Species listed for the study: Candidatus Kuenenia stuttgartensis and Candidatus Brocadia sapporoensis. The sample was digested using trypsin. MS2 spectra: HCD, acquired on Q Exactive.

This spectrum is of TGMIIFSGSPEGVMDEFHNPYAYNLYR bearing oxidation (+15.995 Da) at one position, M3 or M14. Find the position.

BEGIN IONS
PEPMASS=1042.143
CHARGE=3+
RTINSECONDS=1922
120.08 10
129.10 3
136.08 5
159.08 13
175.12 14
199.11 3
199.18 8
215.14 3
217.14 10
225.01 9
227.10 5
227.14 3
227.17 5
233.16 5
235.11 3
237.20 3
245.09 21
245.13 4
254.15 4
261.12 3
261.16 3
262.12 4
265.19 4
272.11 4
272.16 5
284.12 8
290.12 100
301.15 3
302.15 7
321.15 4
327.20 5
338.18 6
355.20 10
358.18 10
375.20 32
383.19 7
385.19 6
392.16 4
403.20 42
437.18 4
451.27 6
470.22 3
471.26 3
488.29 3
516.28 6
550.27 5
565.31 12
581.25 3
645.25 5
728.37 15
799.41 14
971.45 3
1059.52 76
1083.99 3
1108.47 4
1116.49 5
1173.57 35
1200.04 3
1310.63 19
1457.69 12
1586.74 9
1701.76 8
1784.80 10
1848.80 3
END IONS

TGMIIFSGSPEGVM[+15.9949]DEFHNPYAYNLYR, with M14 as the site. The ions b3 at 290.12, b4 at 403.20 and b5 at 516.28 fit M14 and not M3.

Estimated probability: 0.99
Marked peaks: 120.08 = immonium F | 136.08 = immonium Y | 159.08 = b2 | 175.12 = y1 | 199.11 = internal PE-CO | 199.18 = internal II-CO | 217.14 = internal MI-CO | 227.10 = internal PE | 227.17 = internal II | 233.16 = internal IF-CO | 235.11 = internal FS | 245.13 = internal MI | 261.12 = internal PY | 261.16 = internal IF | 262.12 = a3 | 272.11 = b3-H2O | 284.12 = internal PEG | 290.12 = b3 | 302.15 = internal GMI | 321.15 = y2-NH3 | 338.18 = y2 | 375.20 = a4 | 383.19 = internal PEGV | 385.19 = b4-H2O | 403.20 = b4 | 451.27 = y3 | 488.29 = a5 | 516.28 = b5 | 565.31 = y4 | 645.25 = internal PEGVM[+15.9949]D | 728.37 = y5 | 799.41 = y6 | 1059.52 = y8 | 1173.57 = y9 | 1310.63 = y10 | 1457.69 = y11 | 1586.74 = y12 | 1701.76 = y13 | 1784.80 = y14-CH4SO | 1848.80 = y14